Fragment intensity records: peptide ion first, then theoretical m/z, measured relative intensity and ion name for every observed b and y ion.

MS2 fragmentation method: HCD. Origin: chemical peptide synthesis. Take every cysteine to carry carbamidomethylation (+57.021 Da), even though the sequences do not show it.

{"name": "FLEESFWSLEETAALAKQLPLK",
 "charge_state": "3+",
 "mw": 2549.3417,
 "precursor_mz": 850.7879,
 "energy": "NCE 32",
 "mass": [147.113, 260.197, 261.160, 357.250, 390.202, 470.334, 519.245, 526.845, 577.369, 598.392, 606.277, 641.890, 706.411, 726.487, 762.953, 797.524, 806.469, 899.509, 910.608, 939.425, 973.043, 981.646, 1016.559, 1052.683, 1081.081, 1145.602, 1146.083, 1153.730, 1202.144, 1282.773, 1411.816, 1524.900, 1611.932, 1798.011],
 "h": [20, 9, 92, 100, 25, 19, 9, 4, 5, 22, 8, 6, 16, 34, 20, 58, 56, 42, 37, 3, 18, 46, 24, 41, 13, 21, 23, 41, 3, 40, 39, 17, 30, 5],
 "annotation": ["y1", "y2", "b2", "y3", "b3", "y4", "b4", "y10 2+", "y11 2+", "y5", "b5", "y12 2+", "y13 2+", "y6", "y14 2+", "y7", "y15 2+", "y16 2+", "y8", "b7", "y17 2+", "y9", "y18 2+", "y10", "y19 2+", "y20 2+", "b20 2+", "y11", "y21 2+", "y12", "y13", "y14", "y15", "y16"]}

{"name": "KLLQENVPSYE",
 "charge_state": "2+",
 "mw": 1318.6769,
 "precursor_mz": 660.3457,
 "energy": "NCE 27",
 "mass": [148.060, 242.186, 311.124, 355.270, 363.711, 398.156, 413.245, 461.771, 483.329, 495.209, 505.287, 586.819, 594.277, 612.372, 726.414, 825.483, 922.536, 1009.568, 1172.631],
 "h": [26, 3, 50, 5, 2, 7, 4, 2, 3, 100, 3, 3, 4, 4, 8, 93, 2, 27, 10],
 "annotation": ["y1", "b2", "y2", "b3", "b6 2+", "y3", "b7 2+", "b8 2+", "b4", "y4", "b9 2+", "b10 2+", "y5", "b5", "b6", "b7", "b8", "b9", "b10"]}

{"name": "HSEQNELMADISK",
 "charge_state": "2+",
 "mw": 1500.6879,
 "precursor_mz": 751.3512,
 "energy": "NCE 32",
 "mass": [147.113, 225.098, 234.145, 347.229, 354.141, 363.146, 419.688, 462.256, 482.199, 485.208, 520.727, 533.293, 578.240, 596.242, 664.333, 678.298, 725.285, 777.417, 838.369, 906.460, 969.409, 1020.503, 1040.447, 1148.562, 1155.474, 1268.558, 1277.604, 1355.590, 1364.636],
 "h": [34, 80, 100, 45, 19, 11, 17, 29, 16, 12, 6, 37, 4, 17, 32, 4, 49, 21, 66, 10, 31, 18, 20, 11, 88, 18, 31, 6, 44],
 "annotation": ["y1", "b2", "y2", "y3", "b3", "b6 2+", "b7 2+", "y4", "b4", "b8 2+", "b9 2+", "y5", "b10 2+", "b5", "y6", "b12 2+", "b6", "y7", "b7", "y8", "b8", "y9", "b9", "y10", "b10", "b11", "y11", "b12", "y12"]}

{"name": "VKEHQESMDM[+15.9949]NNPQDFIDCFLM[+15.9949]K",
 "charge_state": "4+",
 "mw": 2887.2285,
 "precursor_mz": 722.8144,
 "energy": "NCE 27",
 "mass": [147.113, 294.148, 311.669, 357.213, 357.669, 376.190, 407.232, 415.183, 419.706, 471.725, 485.227, 487.203, 494.272, 519.554, 542.740, 554.301, 600.582, 616.258, 622.331, 673.279, 714.331, 715.328, 730.301, 751.373, 829.358, 829.371, 842.856, 900.370, 942.442, 969.446, 973.904, 1084.473, 1089.511, 1204.538],
 "h": [20, 29, 5, 5, 5, 8, 12, 7, 5, 4, 6, 11, 12, 18, 13, 13, 11, 19, 5, 25, 25, 22, 94, 11, 100, 100, 10, 41, 42, 6, 14, 6, 17, 23],
 "annotation": ["y1", "y2", "b5 2+", "b3", "y5 2+", "b6 2+", "y3", "y6 2+", "b7 2+", "y7 2+", "b8 2+", "b12 3+", "b4", "b13 3+", "b9 2+", "y4", "b15 3+", "b10 2+", "b5", "b11 2+", "y5", "y11 2+", "b12 2+", "b6", "y6", "y13 2+", "b14 2+", "b15 2+", "y7", "b8", "b16 2+", "b9", "y8", "y9"]}

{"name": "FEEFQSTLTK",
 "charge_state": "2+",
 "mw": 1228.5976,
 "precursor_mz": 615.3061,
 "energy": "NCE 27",
 "mass": [147.113, 248.160, 277.118, 339.195, 361.245, 406.161, 412.729, 462.292, 541.772, 549.324, 553.229, 677.383, 681.288, 824.451, 953.494, 1082.536],
 "h": [7, 11, 77, 1, 6, 22, 1, 7, 1, 27, 4, 26, 2, 47, 100, 21],
 "annotation": ["y1", "y2", "b2", "y6 2+", "y3", "b3", "y7 2+", "y4", "y9 2+", "y5", "b4", "y6", "b5", "y7", "y8", "y9"]}

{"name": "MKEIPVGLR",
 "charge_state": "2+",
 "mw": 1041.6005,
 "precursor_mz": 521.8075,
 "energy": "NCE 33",
 "mass": [175.119, 260.143, 271.176, 345.224, 389.185, 444.293, 456.287, 502.269, 541.346, 654.430, 783.472, 911.567],
 "h": [6, 18, 2, 3, 29, 2, 16, 11, 100, 32, 84, 10],
 "annotation": ["y1", "b2", "y5 2+", "y3", "b3", "y4", "y8 2+", "b4", "y5", "y6", "y7", "y8"]}

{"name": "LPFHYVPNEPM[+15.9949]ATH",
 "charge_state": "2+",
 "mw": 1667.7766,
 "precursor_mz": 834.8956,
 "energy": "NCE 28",
 "mass": [156.077, 211.144, 257.124, 328.162, 358.213, 475.197, 495.271, 549.274, 572.250, 597.801, 656.293, 658.335, 671.318, 701.292, 706.837, 729.827, 757.403, 778.354, 815.335, 854.456, 912.388, 968.499, 1011.456, 1097.542, 1174.520, 1311.579, 1341.630, 1412.667, 1458.647, 1513.714],
 "h": [62, 12, 24, 11, 5, 2, 31, 1, 45, 3, 38, 41, 5, 4, 4, 12, 91, 26, 3, 1, 100, 5, 32, 29, 23, 8, 3, 6, 7, 9],
 "annotation": ["y1", "b2", "y2", "y3", "b3", "y4", "b4", "b9 2+", "y5", "b10 2+", "y11 2+", "b5", "b11 2+", "y6", "b12 2+", "y12 2+", "b6", "y13 2+", "y7", "b7", "y8", "b8", "y9", "b9", "y10", "y11", "b11", "b12", "y12", "b13"]}

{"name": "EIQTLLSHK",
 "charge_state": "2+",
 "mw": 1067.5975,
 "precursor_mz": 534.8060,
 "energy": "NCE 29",
 "mass": [147.113, 243.134, 284.172, 299.190, 349.713, 371.204, 413.743, 470.285, 472.240, 484.288, 585.324, 597.372, 698.408, 698.420, 785.440, 826.478, 922.499, 939.562],
 "h": [12, 23, 25, 1, 3, 63, 25, 14, 6, 60, 2, 44, 100, 100, 1, 71, 2, 1],
 "annotation": ["y1", "b2", "y2", "y5 2+", "y6 2+", "y3", "y7 2+", "y8 2+", "b4", "y4", "b5", "y5", "b6", "y6", "b7", "y7", "b8", "y8"]}

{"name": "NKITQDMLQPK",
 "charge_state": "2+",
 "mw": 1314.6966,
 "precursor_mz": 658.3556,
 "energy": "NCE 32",
 "mass": [147.113, 243.145, 244.166, 356.229, 372.224, 457.277, 472.747, 485.308, 585.336, 601.334, 616.349, 700.362, 731.376, 831.403, 859.434, 944.487, 960.482, 1072.546, 1073.566],
 "h": [9, 50, 79, 52, 9, 6, 1, 6, 2, 13, 12, 4, 13, 8, 15, 9, 100, 17, 71],
 "annotation": ["y1", "b2", "y2", "b3", "y3", "b4", "b8 2+", "y4", "b5", "y10 2+", "y5", "b6", "y6", "b7", "y7", "b8", "y8", "b9", "y9"]}

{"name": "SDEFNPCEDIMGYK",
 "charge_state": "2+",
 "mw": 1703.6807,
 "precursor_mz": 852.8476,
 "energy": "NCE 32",
 "mass": [147.113, 203.066, 310.176, 332.109, 367.198, 479.177, 498.238, 508.215, 556.741, 593.220, 611.322, 613.763, 726.349, 855.392, 1015.422, 1112.475, 1226.518, 1373.586],
 "h": [6, 37, 3, 40, 16, 7, 21, 2, 23, 3, 13, 2, 8, 10, 13, 100, 17, 6],
 "annotation": ["y1", "b2", "y2", "b3", "y3", "b4", "y4", "y8 2+", "y9 2+", "b5", "y5", "y10 2+", "y6", "y7", "y8", "y9", "y10", "y11"]}

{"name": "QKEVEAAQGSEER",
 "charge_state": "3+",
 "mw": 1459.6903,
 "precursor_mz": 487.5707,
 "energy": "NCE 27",
 "mass": [175.119, 257.161, 260.622, 289.132, 304.162, 307.661, 343.179, 353.162, 378.698, 386.203, 388.680, 424.199, 433.204, 442.727, 471.238, 485.272, 520.236, 577.258, 579.275, 614.314, 666.823, 685.352, 705.316, 756.389, 776.353, 847.390, 884.447],
 "h": [5, 1, 2, 2, 11, 1, 9, 8, 9, 2, 3, 1, 7, 3, 1, 1, 14, 100, 6, 4, 1, 12, 38, 11, 7, 3, 1],
 "annotation": ["y1", "b2", "y4 2+", "y5 2+", "y2", "b5 2+", "b6 2+", "y6 2+", "b7 2+", "b3", "y7 2+", "y8 2+", "y3", "b8 2+", "b9 2+", "b4", "y4", "y5", "b11 2+", "b5", "y12 2+", "b6", "y6", "b7", "y7", "y8", "b8"]}

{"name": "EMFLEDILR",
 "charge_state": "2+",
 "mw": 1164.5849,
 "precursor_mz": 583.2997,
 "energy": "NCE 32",
 "mass": [175.119, 261.090, 288.203, 401.287, 408.159, 516.314, 645.357, 758.441, 905.509],
 "h": [19, 33, 10, 25, 9, 45, 100, 72, 74],
 "annotation": ["y1", "b2", "y2", "y3", "b3", "y4", "y5", "y6", "y7"]}

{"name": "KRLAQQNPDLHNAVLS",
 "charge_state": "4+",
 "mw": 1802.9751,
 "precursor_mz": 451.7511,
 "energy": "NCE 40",
 "mass": [106.050, 110.071, 219.134, 235.166, 299.195, 363.224, 420.246, 434.574, 472.588, 496.267, 503.282, 526.286, 582.828, 597.383, 651.357, 708.379, 725.442, 743.897, 839.485, 1051.564, 1164.648],
 "h": [69, 100, 10, 3, 4, 6, 12, 6, 18, 6, 6, 19, 20, 11, 16, 15, 9, 7, 12, 10, 4],
 "annotation": ["y1", "immonium H", "y2", "b4 2+", "b5 2+", "b6 2+", "b7 2+", "b11 3+", "b12 3+", "b13 3+", "y5", "b9 2+", "b10 2+", "b5", "b11 2+", "b12 2+", "b6", "b13 2+", "b7", "b9", "b10"]}